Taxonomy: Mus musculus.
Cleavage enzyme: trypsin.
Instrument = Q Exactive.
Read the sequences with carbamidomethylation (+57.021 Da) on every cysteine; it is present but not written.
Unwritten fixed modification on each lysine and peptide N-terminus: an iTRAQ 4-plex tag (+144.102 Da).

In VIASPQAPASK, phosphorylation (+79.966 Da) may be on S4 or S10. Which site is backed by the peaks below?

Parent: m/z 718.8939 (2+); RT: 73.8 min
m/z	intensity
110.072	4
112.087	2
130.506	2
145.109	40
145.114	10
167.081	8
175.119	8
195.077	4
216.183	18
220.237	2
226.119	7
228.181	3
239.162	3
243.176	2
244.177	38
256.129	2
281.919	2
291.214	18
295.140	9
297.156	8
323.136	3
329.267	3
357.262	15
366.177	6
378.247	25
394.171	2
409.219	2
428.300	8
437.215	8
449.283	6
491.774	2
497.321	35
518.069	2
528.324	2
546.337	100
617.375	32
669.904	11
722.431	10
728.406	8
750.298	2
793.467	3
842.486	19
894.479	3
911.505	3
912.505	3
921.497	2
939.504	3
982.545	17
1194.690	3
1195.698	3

S4 accounts for y2 at 378.247, y4 at 546.337 and y5 at 617.375, which S10 cannot do. The modification is located at S4, i.e. VIAS(+79.97)PQAPASK.

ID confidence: very high
Annotated peaks: y4 (546.337) | cleaved tag (145.109) | b1 (244.177) | b4-H3PO4 (497.321) | y5 (617.375) | y2 (378.247) | y7 (842.486) | y1 (291.214) | a1 (216.183) | y9-H3PO4 (982.545) | b2 (357.262) | prec-H3PO4++ (669.904) | b6-H3PO4 (722.431) | PQA internal (297.156) | y6-NH3 (728.406) | b3 (428.300) | PQ internal (226.119) | y3 (449.283) | y8-H3PO4 isotope (912.505) | y8-H3PO4 (911.505) | a2 (329.267) | b7-H3PO4 (793.467) | y9-H3PO4++ (491.774) | y4-H2O (528.324) | PAS internal (256.129)